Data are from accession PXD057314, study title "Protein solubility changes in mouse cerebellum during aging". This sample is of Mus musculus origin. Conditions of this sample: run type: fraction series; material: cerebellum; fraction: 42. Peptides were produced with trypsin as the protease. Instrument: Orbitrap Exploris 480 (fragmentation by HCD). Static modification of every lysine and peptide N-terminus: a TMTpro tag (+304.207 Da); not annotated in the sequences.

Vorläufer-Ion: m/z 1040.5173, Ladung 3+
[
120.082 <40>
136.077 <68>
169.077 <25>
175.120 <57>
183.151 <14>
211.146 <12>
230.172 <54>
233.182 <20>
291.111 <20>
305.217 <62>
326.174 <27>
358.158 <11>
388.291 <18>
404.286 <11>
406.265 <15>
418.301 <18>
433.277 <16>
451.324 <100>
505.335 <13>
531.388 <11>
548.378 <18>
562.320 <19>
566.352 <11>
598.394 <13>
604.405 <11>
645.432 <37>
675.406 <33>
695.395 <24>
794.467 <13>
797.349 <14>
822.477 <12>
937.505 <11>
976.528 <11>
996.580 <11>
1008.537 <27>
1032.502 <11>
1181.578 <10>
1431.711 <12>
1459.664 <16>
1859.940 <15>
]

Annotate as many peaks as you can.
y1 +K 451.324; y2 +D 566.352; y3 +E 695.395; y4 +V 794.467; b1 +Q 433.277; b2 +E 562.320; b3 +L 675.406; b4 +F 822.477; b5 +D 937.505; b7 +ED 1181.578; b9 +YD 1459.664; int(PLD) 326.174; imm(F) 120.082; imm(Y) 136.077; whole tag 305.217

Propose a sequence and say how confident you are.
* QELFDEDYDYPLDYNTVEDK: 0.90

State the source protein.
SUN domain-containing ossification factor (Suco, Q8C341), residues 469 to 488.